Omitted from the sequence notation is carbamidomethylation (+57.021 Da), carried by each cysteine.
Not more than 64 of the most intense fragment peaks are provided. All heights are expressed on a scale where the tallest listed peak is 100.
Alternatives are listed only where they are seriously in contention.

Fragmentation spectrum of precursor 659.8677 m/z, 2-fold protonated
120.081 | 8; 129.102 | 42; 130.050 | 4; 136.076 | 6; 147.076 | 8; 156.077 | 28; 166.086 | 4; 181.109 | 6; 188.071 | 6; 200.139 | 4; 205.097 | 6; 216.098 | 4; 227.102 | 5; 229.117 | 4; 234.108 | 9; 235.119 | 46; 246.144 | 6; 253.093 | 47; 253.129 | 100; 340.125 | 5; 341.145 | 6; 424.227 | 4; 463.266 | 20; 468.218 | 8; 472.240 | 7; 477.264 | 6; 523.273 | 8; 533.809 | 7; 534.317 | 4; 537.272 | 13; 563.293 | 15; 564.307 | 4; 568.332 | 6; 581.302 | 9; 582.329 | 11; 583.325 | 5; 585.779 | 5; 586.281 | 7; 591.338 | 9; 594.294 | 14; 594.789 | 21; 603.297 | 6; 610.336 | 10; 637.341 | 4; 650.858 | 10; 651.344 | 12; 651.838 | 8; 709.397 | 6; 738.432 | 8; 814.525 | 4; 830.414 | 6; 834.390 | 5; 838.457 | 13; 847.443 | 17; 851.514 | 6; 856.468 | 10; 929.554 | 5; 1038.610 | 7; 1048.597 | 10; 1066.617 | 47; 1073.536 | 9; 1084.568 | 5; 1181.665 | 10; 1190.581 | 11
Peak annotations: y2 at 253.13; b9 at 1066.62; b2 at 253.09; y2-H2O at 235.12; y1 at 156.08; y4 at 463.27; b5-H2O at 563.29; b7-H2O at 838.46; b10²⁺ at 582.33; b9-H2O at 1048.60; y10 at 1181.67; b7 at 856.47; y5 at 610.34; parent-H2O²⁺ at 650.86; y10²⁺ at 591.34; b5 at 581.30; b4 at 468.22; y6 at 738.43; immonium F at 120.08; a9 at 1038.61; b9²⁺ at 533.81; b6 at 709.40; b8²⁺ at 477.26; y7 at 851.51; b3 at 340.13
Peptide matches: {"HDSKIKFPLPH": "99%"}
Mods: none; Molecular formula: C62H95N17O15; Matched intensity: 59%; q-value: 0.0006; Source protein: Large ribosomal subunit protein eL20 (RPL18A, Q02543); Species: Homo sapiens; Cleavage: one end was not made by the enzyme; Order taken from the database: none

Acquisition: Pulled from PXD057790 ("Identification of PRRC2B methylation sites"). Sample source (organism): Homo sapiens. Sample conditions: strain: HEK 293T; extract: chymotrypsin digest. Cleaved with chymotrypsin. Instrument used: Q Exactive. Fragmentation used: HCD.